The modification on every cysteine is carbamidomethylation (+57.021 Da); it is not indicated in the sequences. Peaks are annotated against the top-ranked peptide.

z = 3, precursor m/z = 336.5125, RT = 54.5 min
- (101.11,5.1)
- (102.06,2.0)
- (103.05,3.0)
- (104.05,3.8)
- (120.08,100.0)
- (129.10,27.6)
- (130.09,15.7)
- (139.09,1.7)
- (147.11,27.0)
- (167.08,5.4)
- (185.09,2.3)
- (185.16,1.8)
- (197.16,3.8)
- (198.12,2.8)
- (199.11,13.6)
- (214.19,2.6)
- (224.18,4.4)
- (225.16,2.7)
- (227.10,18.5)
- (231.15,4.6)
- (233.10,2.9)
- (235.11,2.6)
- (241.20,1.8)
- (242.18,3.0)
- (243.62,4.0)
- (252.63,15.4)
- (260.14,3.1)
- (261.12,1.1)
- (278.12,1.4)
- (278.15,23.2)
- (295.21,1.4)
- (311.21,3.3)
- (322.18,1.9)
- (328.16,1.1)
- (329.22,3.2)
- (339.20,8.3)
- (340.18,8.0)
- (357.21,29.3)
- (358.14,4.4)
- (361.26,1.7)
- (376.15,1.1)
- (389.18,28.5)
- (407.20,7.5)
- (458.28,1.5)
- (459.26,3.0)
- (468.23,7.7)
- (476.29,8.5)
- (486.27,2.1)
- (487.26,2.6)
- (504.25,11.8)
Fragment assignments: 120.08 is immonium F, 357.21 is b3, 389.18 is y3-H2O, 129.10 is y1-H2O, 147.11 is y1, 278.15 is y2, 227.10 is internal-PE, 130.09 is y1-NH3, 252.63 is y4^2, 199.11 is internal-PE-CO, 339.20 is b3-H2O, 340.18 is b3-NH3, 407.20 is y3, 101.11 is a1, 358.14 is internal-PEM, 224.18 is b2-H2O, 243.62 is y4-H2O^2, 104.05 is immonium M, 329.22 is a3, 260.14 is y2-H2O, 242.18 is b2, 225.16 is b2-NH3, 214.19 is a2, 487.26 is b4-NH3, 486.27 is b4-H2O, 102.06 is immonium E, 261.12 is y2-NH3
What it could be:
- KLDFPEMK (0.99)
Modified residues: none
Molecular formula: C46H74N10O13S
Theoretical neutral mass: 1006.5158 Da
Error: -0.1 ppm
Cleavages seen: 6 of 7
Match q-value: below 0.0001
Taxon: Marchantia polymorpha
Neutral mass: 1006.516 Da
Residues whose order the peaks leave open: K1-L2

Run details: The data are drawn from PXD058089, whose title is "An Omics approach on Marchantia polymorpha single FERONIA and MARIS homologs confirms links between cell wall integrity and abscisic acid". Taxonomy: Marchantia polymorpha. Experimental condition: run type: fraction series; material: thallus with rhizoids; pooled conditions: Tak-1, Tak-2, Mpfer-1, Mpmri-1; extract: strong cation exchange fractionation; fraction: SCX fraction 8. Proteolysis was carried out with trypsin. Fragmentation was carried out by HCD, with Q Exactive Plus as the instrument.